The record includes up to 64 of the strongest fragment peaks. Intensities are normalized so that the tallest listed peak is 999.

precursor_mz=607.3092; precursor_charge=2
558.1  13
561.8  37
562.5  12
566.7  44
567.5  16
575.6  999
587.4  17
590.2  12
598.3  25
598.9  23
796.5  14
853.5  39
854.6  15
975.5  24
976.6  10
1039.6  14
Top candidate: M[Oxidation]GRGPGPLQER [0.90]
PTMs: oxidation on M1
Chemical formula: C49H84N18O16S
Calculated monoisotopic mass: 1212.6033 Da
Precursor error: +0.4 ppm
Order not fixed by the main ion series: M1-R3, G4-E10
Explained peaks:
* 853.5 = y8
* 598.3 = prec-H2O^2
* 854.6 = y8 13C
* 1039.6 = b10

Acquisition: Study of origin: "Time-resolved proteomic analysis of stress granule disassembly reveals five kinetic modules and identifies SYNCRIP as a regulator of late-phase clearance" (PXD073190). Sample organism: Homo sapiens. Sample details: strain: HEK293T; material: stress granule cores (cells); genotype: Halo-FLAG-G3BP1 expression; treatment: sodium arsenite stress then recovery, VL1 UV crosslinking; dose: 300 µM arsenite, 30 min; extract: anti-FLAG immunoprecipitation of G3BP1-proximal proteins. The protein sample was treated with trypsin for digestion. MS/MS on LTQ Orbitrap, fragmentation by CID. Fragment m/z values are accurate only to about 0.5.